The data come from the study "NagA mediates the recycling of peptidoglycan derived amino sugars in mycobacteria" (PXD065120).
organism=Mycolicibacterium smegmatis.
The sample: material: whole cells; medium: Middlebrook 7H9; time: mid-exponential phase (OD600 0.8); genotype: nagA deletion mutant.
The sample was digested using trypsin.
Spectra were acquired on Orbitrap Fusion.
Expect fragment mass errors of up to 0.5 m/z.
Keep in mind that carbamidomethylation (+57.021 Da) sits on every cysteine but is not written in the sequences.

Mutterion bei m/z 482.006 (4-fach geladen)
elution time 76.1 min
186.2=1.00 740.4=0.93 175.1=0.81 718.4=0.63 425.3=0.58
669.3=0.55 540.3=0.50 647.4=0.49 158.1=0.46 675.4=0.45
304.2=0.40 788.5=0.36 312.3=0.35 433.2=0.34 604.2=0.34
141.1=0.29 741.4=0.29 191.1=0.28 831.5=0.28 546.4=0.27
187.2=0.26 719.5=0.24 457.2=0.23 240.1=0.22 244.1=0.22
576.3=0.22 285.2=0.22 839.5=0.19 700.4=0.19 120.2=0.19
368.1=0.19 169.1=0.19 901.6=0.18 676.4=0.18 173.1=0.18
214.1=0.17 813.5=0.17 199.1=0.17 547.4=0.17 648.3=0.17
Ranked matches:
* AFTHFALLANVAEDIHR (high, 99%)
PTMs: none | Chemical formula: C88H133N25O24 | Theoretical neutral mass: 1923.9955 Da | Intensity explained: 52% | Bonds covered: 12 of 16 | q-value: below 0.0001 | Species: Mycolicibacterium smegmatis | Neutral mass: 1923.995 Da
Peak identities: imm(F) 120.2; y1-NH3 158.1; y1 175.1; a2 191.1; y2 312.3; y3 425.3; b4 457.2; y4 540.3; a5 576.3; b5 604.2; y5 669.3; b6 675.4; b6 isotope 676.4; y6 740.4; y6 isotope 741.4; b7 788.5; y7 839.5; b8 901.6